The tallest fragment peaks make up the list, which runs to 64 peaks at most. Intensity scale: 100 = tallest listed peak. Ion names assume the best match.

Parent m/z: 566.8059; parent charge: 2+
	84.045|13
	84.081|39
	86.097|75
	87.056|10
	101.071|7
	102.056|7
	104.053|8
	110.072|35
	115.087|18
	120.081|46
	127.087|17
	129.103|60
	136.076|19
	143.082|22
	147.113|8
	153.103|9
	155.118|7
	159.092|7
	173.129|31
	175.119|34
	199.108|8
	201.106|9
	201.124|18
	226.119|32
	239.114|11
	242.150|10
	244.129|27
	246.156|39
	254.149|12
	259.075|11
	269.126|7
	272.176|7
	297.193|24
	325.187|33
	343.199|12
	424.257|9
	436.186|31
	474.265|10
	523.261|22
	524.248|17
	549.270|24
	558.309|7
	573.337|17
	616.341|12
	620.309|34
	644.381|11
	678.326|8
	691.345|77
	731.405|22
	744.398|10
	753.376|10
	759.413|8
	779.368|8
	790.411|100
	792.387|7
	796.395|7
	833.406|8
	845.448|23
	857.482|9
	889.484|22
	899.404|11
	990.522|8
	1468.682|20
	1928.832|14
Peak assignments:
y1: 147.11
y3: 436.19
y4: 549.27
y5: 620.31
y6: 691.35
y7: 790.41
y8: 889.48
y9: 990.52
b2: 143.08
b3: 244.13
b4: 343.20
y1-18: 129.10
b3-18: 226.12
b4-18: 325.19
b5-18: 424.26
a2: 115.09
internal-TV-28: 173.13
internal-TV: 201.12
internal-VAA: 242.15
immonium E-18: 84.05
immonium K-17: 84.08
immonium L/I: 86.10
immonium E: 102.06
Plausible peptides:
- AATVVAALC(cam)EK [very high]
Mods: carbamidomethylation on C9
Error: +1.3 ppm
Share of listed intensity explained: 55%
Source protein: RNA-binding transcriptional accessory protein (HWQ14_06735, A0A7H8UKL7)
Neutral mass: 1131.597 Da

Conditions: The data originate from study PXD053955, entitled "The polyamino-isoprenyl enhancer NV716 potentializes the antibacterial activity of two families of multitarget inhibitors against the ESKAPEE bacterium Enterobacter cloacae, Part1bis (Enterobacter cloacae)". The sample material stems from Enterobacter cloacae. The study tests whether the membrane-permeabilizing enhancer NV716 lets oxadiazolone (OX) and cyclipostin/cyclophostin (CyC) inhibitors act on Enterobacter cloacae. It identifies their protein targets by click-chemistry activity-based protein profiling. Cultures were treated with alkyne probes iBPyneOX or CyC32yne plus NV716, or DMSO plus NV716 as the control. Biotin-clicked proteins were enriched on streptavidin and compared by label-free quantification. Conditions of this sample: strain: ATCC 23355; material: cell lysate; extract: streptavidin enrichment of click-labelled proteins. Cleaved with trypsin. The data come from Q Exactive Plus. Peaks come from MaxQuant's processed lists, in which most multiply charged fragments are given as 1+.